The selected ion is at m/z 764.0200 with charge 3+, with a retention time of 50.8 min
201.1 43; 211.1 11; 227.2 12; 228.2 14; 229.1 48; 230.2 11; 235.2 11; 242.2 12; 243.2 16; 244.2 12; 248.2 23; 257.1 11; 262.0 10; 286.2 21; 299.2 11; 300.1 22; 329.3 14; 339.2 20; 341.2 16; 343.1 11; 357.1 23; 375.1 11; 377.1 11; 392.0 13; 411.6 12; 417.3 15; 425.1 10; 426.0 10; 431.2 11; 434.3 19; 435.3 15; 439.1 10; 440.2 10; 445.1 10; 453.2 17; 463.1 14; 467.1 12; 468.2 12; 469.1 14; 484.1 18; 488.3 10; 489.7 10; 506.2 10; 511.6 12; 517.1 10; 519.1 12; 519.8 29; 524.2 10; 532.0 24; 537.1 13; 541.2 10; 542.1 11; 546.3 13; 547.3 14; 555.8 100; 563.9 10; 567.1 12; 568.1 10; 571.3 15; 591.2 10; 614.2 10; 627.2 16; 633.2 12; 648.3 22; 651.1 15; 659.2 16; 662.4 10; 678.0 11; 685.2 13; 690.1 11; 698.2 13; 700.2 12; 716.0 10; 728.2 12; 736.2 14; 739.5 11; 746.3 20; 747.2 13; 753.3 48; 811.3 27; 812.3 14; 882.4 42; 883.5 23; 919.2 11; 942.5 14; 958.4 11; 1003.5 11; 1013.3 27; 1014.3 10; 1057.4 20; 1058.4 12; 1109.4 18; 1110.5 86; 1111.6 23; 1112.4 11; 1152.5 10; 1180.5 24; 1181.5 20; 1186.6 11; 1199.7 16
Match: AN[Deamidated]SGHPGMPMGAAPMAYTLWTK (prob. 95%)
Molecular formula: C101H152N26O29S3
Theoretical neutral mass: 2289.0381 Da
Error: +0.0 ppm
Share of listed intensity explained: 25%
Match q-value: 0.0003
From protein: Transketolase (tkt, P45694)
Organism: Bacillus subtilis
Measured neutral mass: 2289.038 Da
Order taken from the database: A1-H5, P6-M8, P9-G11, P14-M15, T21-K22
Marked peaks: y9 1110.5; b8 753.3; y7 882.4; b11^2+ 519.8; y6 811.3; b13 1180.5; y9 isotope 1111.6; y2 248.2; y7 isotope 883.5; y5 648.3; y3 434.3; b12 1109.4; y6 isotope 812.3; y4 547.3; b5 468.2

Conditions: Sample origin: Bacillus subtilis subsp. subtilis NCIB 3610 = ATCC 6051 = DSM 10. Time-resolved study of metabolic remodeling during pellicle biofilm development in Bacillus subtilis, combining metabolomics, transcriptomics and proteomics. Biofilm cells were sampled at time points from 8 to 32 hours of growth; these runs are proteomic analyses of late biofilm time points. Experimental condition: strain: NCIB 3610; material: pellicle biofilm cells; time: 28 h. Digestion of the proteins employed trypsin. The method of fragmentation was HCD. Low-resolution MS/MS; allow 0.5 m/z on fragment masses.